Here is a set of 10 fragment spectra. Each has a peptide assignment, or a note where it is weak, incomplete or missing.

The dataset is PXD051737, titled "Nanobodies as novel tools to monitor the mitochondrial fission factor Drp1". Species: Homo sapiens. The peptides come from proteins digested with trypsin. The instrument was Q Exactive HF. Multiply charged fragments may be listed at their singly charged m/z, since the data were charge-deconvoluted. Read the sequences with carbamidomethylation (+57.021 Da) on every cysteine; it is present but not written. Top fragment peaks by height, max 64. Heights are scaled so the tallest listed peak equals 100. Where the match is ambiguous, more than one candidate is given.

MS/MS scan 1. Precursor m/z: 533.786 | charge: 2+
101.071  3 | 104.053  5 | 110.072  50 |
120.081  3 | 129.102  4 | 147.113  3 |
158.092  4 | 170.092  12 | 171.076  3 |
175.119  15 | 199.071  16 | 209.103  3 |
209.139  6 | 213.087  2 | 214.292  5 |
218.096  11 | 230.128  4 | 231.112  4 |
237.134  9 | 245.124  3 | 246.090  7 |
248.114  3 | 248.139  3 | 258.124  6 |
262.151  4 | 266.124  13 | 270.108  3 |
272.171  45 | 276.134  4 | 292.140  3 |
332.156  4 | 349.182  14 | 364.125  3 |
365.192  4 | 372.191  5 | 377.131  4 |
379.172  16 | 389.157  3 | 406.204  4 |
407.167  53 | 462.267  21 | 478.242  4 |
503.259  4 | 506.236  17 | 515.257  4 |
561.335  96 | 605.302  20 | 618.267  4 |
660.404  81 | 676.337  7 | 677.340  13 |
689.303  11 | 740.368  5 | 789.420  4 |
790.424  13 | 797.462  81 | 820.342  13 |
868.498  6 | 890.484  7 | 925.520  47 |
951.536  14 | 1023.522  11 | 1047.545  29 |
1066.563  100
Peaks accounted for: {"175.119": "y1", "262.151": "y2", "349.182": "y3", "462.267": "y4", "561.335": "y5", "660.404": "y6", "797.462": "y7", "868.498": "y8", "925.520": "y9", "199.071": "b2", "270.108": "b3", "407.167": "b4", "506.236": "b5", "605.302": "b6", "158.092": "y1-NH3", "245.124": "y2-NH3", "332.156": "y3-NH3", "389.157": "b4-H2O", "171.076": "a2", "379.172": "a4", "478.242": "a5", "1066.563": "parent", "209.103": "internal AH", "209.139": "internal HV-CO", "237.134": "internal HV", "266.124": "internal GAH", "365.192": "internal GAHV", "110.072": "Imm-H"}
Top candidate: (+26)-DGAHVVISSR [highly likely, 85%]
Matched intensity: 71% | Protein match: Dehydrogenase/reductase SDR family member 2, mitochondrial (DHRS2, Q13268) | Stretches of unproven order: none

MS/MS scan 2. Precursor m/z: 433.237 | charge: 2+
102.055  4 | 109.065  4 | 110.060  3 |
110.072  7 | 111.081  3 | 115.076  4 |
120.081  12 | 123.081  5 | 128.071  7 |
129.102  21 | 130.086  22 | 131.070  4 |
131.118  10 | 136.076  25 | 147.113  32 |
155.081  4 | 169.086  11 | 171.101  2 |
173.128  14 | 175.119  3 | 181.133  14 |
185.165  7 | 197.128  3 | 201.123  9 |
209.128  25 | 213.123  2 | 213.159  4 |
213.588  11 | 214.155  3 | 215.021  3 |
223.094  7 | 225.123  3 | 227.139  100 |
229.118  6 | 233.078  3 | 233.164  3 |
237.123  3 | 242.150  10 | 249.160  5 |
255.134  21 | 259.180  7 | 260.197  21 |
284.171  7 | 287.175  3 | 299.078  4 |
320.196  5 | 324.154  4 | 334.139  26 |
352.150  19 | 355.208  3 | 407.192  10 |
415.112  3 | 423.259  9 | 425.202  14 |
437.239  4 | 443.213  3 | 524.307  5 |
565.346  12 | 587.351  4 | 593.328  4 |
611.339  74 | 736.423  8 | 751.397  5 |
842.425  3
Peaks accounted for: {"147.113": "y1", "260.197": "y2", "423.259": "y3", "524.307": "y4", "611.339": "y5", "255.134": "b2", "443.213": "b4", "129.102": "y1-H2O", "130.086": "y1-NH3", "593.328": "y5-H2O", "237.123": "b2-H2O", "324.154": "b3-H2O", "425.202": "b4-H2O", "128.071": "a1", "227.139": "a2", "334.139": "internal STY-H2O", "352.150": "internal STY", "102.055": "Imm-E", "136.076": "Imm-Y"}
Top candidate: (+26)-EVSTYIK [about even, 60%]

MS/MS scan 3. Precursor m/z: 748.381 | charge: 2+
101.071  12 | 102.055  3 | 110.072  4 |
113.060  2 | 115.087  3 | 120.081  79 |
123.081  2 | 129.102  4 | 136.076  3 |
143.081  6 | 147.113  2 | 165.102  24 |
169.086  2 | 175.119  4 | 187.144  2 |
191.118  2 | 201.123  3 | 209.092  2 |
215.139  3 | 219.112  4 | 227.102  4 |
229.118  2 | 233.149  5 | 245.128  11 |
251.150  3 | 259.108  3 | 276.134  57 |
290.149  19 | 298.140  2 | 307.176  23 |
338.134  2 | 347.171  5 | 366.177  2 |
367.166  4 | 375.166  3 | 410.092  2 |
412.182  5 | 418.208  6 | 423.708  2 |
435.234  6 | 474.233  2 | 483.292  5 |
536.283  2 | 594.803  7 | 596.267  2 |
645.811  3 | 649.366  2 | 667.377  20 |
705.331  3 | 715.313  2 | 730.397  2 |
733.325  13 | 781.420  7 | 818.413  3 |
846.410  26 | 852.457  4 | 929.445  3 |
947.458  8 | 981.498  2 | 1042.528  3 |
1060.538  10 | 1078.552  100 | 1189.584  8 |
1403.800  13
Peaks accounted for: {"233.149": "y2", "483.292": "y4", "667.377": "y6", "781.420": "y7", "852.457": "y8", "981.498": "y9", "1078.552": "y10", "143.081": "b2", "290.149": "b3", "418.208": "b4", "215.139": "y2-H2O", "649.366": "y6-H2O", "1060.538": "y10-H2O", "1189.584": "y11-NH3", "594.803": "y11-H2O 2+", "115.087": "a2", "191.118": "internal AF-CO", "209.092": "internal PE-H2O", "219.112": "internal AF", "227.102": "internal PE", "251.150": "internal HL", "276.134": "internal FQ", "298.140": "internal PEA", "347.171": "internal AFQ", "412.182": "internal PEAN", "435.234": "internal PSHL", "536.283": "internal PSHLT", "596.267": "internal PEANPS", "101.071": "Imm-Q", "102.055": "Imm-E", "110.072": "Imm-H", "120.081": "Imm-F"}
Top candidate: AAFQPEANPSHLTL [almost certain, 99%]
Matched intensity: 69% | Protein match: Palladin (PALLD, Q8WX93) | Stretches of unproven order: P9-S10, H11-L12, T13-L14

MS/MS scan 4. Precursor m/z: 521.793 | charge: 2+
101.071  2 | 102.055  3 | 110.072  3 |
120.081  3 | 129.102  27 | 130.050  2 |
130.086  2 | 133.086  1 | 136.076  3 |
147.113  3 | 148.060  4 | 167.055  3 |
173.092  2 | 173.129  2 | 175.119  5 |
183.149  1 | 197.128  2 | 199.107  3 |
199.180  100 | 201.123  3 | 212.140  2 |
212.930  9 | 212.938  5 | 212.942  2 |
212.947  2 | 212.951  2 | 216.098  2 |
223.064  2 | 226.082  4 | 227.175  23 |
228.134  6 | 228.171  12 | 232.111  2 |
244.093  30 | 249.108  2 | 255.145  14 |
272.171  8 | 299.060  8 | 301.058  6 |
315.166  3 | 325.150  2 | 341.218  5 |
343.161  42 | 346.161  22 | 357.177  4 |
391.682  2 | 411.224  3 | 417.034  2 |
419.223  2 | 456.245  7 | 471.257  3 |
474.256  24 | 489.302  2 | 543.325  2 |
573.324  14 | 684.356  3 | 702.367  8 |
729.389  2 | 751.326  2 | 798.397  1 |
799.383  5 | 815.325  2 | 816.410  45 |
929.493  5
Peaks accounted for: {"148.060": "y1", "249.108": "y2", "346.161": "y3", "474.256": "y4", "573.324": "y5", "702.367": "y6", "816.410": "y7", "929.493": "y8", "227.175": "b2", "341.218": "b3", "130.050": "y1-H2O", "456.245": "y4-H2O", "684.356": "y6-H2O", "798.397": "y7-H2O", "799.383": "y7-NH3", "199.180": "a2", "199.107": "internal PT", "216.098": "internal NE-CO", "226.082": "internal NE-H2O", "228.134": "internal IN", "228.171": "internal VK", "244.093": "internal NE", "325.150": "internal NEV-H2O", "343.161": "internal NEV", "357.177": "internal INE", "471.257": "internal NEVK", "102.055": "Imm-E"}
Top candidate: IINEVKPTE [almost certain, 99%]
Matched intensity: 73% | Protein match: GDP-mannose 4,6 dehydratase (GMDS, O60547) | Stretches of unproven order: none

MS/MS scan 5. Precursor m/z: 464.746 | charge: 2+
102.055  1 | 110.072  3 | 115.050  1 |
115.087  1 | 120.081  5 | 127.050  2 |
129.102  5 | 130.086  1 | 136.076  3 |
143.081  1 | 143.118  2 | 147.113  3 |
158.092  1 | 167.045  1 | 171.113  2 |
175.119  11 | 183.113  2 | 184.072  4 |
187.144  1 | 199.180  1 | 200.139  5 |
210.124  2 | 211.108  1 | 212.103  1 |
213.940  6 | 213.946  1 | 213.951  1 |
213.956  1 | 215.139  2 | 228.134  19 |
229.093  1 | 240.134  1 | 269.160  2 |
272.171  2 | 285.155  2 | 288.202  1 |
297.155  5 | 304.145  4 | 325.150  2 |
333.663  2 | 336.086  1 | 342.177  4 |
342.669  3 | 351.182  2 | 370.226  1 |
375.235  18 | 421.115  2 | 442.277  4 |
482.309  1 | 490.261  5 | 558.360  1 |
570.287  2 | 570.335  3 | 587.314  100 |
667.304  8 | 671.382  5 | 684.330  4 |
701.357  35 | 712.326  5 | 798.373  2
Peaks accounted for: {"175.119": "y1", "288.202": "y2", "375.235": "y3", "490.261": "y4", "587.314": "y5", "701.357": "y6", "351.182": "y6 2+", "115.050": "b2", "228.134": "b3", "342.177": "b4", "158.092": "y1-NH3", "570.287": "y5-NH3", "285.155": "y5-H2O 2+", "684.330": "y6-NH3", "342.669": "y6-NH3 2+", "210.124": "b3-H2O", "325.150": "b4-NH3", "200.139": "a3", "143.118": "internal GI-CO", "171.113": "internal GI", "212.103": "internal NP"}
Top candidate: GGINPDSLR [almost certain, 99%]
Matched intensity: 70% | Protein match: Fatty acid synthase (FASN, P49327) | Stretches of unproven order: none

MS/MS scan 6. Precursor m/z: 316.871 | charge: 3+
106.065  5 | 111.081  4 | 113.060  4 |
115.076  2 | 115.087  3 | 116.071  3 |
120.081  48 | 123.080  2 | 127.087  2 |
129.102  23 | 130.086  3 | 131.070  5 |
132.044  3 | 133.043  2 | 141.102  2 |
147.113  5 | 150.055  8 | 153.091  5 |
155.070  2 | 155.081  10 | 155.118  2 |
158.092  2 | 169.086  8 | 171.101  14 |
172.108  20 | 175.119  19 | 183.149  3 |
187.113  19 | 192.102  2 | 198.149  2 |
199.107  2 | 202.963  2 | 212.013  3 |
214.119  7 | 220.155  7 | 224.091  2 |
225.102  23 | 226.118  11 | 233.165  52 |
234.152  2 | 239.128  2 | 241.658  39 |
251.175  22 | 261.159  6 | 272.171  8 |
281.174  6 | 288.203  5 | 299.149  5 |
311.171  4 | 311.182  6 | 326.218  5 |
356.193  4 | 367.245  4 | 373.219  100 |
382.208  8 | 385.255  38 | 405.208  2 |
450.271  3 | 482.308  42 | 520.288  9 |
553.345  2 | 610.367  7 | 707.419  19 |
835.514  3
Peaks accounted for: {"116.071": "y1", "272.171": "y2", "385.255": "y3", "482.308": "y4", "241.658": "y4 2+", "553.345": "y5", "610.367": "y6", "707.419": "y7", "835.514": "y8", "234.152": "b5 2+", "367.245": "y3-H2O", "450.271": "b5-NH3", "226.118": "internal PGA"}
Top candidate: LKPGAPLRP [almost certain, 99%]
Matched intensity: 26% | Protein match: Filamin-A (FLNA, P21333) | Stretches of unproven order: none

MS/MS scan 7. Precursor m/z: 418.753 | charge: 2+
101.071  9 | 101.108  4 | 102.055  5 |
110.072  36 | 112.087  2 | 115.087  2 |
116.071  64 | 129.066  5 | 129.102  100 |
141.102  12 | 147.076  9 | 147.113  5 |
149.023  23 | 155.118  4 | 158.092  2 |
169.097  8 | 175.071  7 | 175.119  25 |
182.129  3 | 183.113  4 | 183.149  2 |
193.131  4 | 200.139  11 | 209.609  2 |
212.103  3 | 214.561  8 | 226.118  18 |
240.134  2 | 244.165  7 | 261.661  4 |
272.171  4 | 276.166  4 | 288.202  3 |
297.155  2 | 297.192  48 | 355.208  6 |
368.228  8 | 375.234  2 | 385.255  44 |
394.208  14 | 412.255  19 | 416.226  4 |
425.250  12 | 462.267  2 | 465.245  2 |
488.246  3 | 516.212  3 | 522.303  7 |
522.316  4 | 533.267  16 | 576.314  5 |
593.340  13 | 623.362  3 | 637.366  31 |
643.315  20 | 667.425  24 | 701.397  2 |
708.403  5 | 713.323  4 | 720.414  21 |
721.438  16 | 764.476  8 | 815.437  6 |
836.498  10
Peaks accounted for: {"116.071": "y1", "244.165": "y2", "412.255": "y4", "637.366": "y6", "708.403": "y7", "200.139": "b2", "297.192": "b3", "425.250": "b4", "522.303": "b5", "593.340": "b6", "721.438": "b7", "182.129": "b2-H2O", "183.113": "b2-NH3", "576.314": "b6-NH3", "101.108": "a1", "836.498": "parent", "297.155": "internal APQ", "394.208": "internal APQP", "101.071": "Imm-Q"}
Top candidate: KAPQPAKP [almost certain, 99%]
Matched intensity: 37% | Protein match: Protein deacetylase HDAC6 (HDAC6, Q9UBN7) | Stretches of unproven order: none

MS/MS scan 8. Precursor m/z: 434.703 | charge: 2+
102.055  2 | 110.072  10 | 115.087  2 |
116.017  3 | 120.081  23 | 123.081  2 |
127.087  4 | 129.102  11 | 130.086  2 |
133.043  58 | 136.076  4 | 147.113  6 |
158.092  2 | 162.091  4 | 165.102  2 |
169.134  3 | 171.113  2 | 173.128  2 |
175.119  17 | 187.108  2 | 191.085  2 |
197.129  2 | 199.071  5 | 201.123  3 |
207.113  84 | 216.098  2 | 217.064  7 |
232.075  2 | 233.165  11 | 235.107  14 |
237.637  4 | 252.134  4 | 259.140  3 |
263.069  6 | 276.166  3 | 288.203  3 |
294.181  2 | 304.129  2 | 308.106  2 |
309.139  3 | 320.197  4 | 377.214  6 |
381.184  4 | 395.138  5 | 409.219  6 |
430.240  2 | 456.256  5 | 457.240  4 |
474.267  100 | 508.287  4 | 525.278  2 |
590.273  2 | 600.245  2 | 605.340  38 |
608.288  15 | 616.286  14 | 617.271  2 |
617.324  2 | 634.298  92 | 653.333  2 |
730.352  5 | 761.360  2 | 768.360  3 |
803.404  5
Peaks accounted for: {"175.119": "y1", "276.166": "y2", "377.214": "y3", "474.267": "y4", "237.637": "y4 2+", "634.298": "y5", "235.107": "b2", "395.138": "b3", "158.092": "y1-NH3", "259.140": "y2-NH3", "456.256": "y4-H2O", "457.240": "y4-NH3", "616.286": "y5-H2O", "617.271": "y5-NH3", "309.139": "y5-NH3 2+", "207.113": "a2", "308.106": "internal FC", "120.081": "Imm-F", "133.043": "Imm-C(cam)"}
Top candidate: SFCPTTR [almost certain, 99%]
Matched intensity: 68% | Protein match: AMP deaminase 2 (AMPD2, Q01433) | Stretches of unproven order: S1-F2

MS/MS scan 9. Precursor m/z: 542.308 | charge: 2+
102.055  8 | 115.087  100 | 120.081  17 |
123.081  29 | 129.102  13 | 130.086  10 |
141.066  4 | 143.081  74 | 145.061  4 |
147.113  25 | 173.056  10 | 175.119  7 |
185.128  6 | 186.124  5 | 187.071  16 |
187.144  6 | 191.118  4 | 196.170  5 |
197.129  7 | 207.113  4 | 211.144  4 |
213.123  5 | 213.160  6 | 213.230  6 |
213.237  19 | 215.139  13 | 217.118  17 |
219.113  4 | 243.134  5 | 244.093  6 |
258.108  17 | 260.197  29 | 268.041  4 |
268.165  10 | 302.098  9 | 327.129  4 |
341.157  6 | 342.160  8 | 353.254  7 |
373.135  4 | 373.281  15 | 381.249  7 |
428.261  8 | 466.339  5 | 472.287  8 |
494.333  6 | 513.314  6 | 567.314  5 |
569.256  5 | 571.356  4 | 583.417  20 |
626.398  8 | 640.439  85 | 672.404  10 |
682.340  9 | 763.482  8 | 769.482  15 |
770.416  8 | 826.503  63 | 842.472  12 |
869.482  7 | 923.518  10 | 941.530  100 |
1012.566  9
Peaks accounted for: {"147.113": "y1", "260.197": "y2", "373.281": "y3", "583.417": "y5", "640.439": "y6", "769.482": "y7", "826.503": "y8", "941.530": "y9", "1012.566": "y10", "143.081": "b2", "258.108": "b3", "129.102": "y1-H2O", "130.086": "y1-NH3", "923.518": "y9-H2O", "115.087": "a2", "145.061": "internal DG-CO", "173.056": "internal DG", "187.071": "internal AD", "211.144": "internal PL", "244.093": "internal ADG", "268.165": "internal GPL", "302.098": "internal DGE", "373.135": "internal ADGE", "381.249": "internal GPLL", "102.055": "Imm-E"}
Top candidate: AADGEGPLLLK [almost certain, 99%]
Matched intensity: 68% | Protein match: DDB1- and CUL4-associated factor 12-like protein 1 (DCAF12L1, Q5VU92) | Stretches of unproven order: P7-L8

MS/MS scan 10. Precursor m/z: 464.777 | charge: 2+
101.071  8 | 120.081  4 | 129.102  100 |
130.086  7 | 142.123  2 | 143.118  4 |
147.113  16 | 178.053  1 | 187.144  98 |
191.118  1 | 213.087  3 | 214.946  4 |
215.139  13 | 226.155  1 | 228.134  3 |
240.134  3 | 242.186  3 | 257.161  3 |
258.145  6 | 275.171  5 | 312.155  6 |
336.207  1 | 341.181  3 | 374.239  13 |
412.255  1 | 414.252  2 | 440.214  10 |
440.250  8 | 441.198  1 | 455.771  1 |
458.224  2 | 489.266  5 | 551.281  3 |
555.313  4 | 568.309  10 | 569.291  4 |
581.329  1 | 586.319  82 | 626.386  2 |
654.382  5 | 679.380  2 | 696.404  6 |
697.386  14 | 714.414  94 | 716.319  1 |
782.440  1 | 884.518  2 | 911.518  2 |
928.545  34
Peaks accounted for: {"147.113": "y1", "275.171": "y2", "374.239": "y3", "489.266": "y4", "586.319": "y5", "714.414": "y6", "414.252": "y7 2+", "215.139": "b2", "555.313": "b5", "654.382": "b6", "782.440": "b7", "129.102": "y1-H2O", "130.086": "y1-NH3", "257.161": "y2-H2O", "258.145": "y2-NH3", "568.309": "y5-H2O", "569.291": "y5-NH3", "696.404": "y6-H2O", "697.386": "y6-NH3", "187.144": "a2", "626.386": "a6", "455.771": "parent-H2O 2+", "928.545": "parent", "213.087": "internal PD", "226.155": "internal KP", "228.134": "internal VQ", "242.186": "internal IK", "312.155": "internal PDV", "341.181": "internal KPD", "440.214": "internal PDVQ", "440.250": "internal KPDV", "101.071": "Imm-Q"}
Top candidate: TIKPDVQK [almost certain, 99%]
Matched intensity: 94% | Protein match: Peroxiredoxin-1 (PRDX1, Q06830) | Stretches of unproven order: none